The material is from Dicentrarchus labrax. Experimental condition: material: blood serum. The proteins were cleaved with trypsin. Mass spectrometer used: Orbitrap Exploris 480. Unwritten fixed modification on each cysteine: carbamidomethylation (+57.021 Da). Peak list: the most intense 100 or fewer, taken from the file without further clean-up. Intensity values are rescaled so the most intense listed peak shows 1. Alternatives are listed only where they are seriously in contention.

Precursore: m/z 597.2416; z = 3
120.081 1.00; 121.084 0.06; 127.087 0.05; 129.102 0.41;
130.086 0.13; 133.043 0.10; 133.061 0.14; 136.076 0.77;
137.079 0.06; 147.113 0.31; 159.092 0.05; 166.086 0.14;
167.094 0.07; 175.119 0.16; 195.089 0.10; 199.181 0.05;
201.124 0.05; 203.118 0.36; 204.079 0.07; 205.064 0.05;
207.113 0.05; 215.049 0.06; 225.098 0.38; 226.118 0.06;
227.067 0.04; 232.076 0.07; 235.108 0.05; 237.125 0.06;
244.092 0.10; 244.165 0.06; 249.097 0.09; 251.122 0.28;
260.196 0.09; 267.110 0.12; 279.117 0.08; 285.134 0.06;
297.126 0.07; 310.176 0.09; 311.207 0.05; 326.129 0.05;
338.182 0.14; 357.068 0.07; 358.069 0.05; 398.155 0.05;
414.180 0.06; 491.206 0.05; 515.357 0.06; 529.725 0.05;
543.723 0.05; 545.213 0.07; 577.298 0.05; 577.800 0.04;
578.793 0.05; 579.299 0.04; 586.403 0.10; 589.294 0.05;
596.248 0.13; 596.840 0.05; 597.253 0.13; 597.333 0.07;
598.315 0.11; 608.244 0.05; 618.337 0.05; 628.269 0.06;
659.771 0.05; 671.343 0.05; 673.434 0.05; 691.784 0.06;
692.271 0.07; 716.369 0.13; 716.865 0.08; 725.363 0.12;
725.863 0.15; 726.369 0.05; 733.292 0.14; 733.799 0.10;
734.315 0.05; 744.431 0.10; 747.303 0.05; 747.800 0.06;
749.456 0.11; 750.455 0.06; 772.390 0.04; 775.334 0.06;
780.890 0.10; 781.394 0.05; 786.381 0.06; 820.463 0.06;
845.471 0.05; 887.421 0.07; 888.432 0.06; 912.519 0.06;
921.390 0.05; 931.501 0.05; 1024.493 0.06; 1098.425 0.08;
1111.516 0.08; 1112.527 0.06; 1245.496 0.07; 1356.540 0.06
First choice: FMEHFYCFHGHMF (confidence 0.95)
Mods: only the fixed ones
Chemical formula: C85H104N20O18S3
Theoretical neutral mass: 1788.7000 Da
Explained intensity: 32%
Cleavages seen: 10 of 12
Neutral mass: 1788.703 Da
Residues whose order the peaks leave open: F1-M2, Y6-C7
Peak annotations:
mz,ion
120.08,imm(F)
136.08,imm(Y)
251.12,a2+
166.09,y1+
133.04,imm(C(cam))
1098.43,y8+
279.12,b2+
1245.50,y9+
297.13,y2+
545.21,b4+
414.18,EHF internal
121.08,imm(F) M+1
775.33,y6+
1356.54,b10+
747.80,b11++ M+1
628.27,y5+
691.78,y10++
137.08,imm(Y) M+1
326.13,GHM internal
747.30,b11++
491.21,y4+